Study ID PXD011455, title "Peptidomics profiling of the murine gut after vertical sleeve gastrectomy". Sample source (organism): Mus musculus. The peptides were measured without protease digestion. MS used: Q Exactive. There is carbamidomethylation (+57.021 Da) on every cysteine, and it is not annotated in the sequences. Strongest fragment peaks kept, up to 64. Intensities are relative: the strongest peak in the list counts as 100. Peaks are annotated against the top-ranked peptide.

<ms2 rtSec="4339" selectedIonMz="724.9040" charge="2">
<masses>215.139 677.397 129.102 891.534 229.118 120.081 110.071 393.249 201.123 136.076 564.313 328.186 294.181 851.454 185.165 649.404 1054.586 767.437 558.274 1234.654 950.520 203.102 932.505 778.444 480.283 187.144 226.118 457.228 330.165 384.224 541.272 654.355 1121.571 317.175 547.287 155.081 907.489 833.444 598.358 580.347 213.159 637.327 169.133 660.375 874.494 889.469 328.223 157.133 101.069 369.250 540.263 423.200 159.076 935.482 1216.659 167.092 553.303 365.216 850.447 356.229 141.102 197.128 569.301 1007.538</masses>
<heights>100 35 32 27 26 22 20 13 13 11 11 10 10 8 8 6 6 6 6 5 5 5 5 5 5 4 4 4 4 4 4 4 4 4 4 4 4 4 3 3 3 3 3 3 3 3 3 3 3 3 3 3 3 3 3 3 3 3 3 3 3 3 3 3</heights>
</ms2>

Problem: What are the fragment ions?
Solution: [(185.165, "internal-LV-CO"), (197.128, "y2-H2O"), (201.123, "a2"), (213.159, "internal-LV"), (215.139, "y2"), (229.118, "b2"), (294.181, "internal-PPV"), (328.186, "b3"), (328.223, "y3"), (330.165, "internal-VET"), (384.224, "internal-VGNL"), (393.249, "internal-PPVV"), (457.228, "b4"), (540.263, "b5-H2O"), (558.274, "b5"), (564.313, "internal-PPVVGN"), (580.347, "internal-PVVGNL"), (598.358, "y6"), (637.327, "b6-H2O"), (833.444, "b8-H2O"), (851.454, "b8"), (874.494, "y9-NH3"), (891.534, "y9"), (932.505, "b9-H2O"), (950.520, "b9"), (1007.538, "b10"), (1121.571, "b11"), (1216.659, "b12-H2O"), (1234.654, "b12")]

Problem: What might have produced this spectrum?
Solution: DLVETPPVVGNLPV - very strong, 99%

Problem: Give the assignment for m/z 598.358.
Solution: For m/z 598.358, the assignment is y6: the last 6 residues (VGNLPV), charge 1+.

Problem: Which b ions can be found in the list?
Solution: b2, b3, b4, b5, b8, b9, b10, b11 and b12.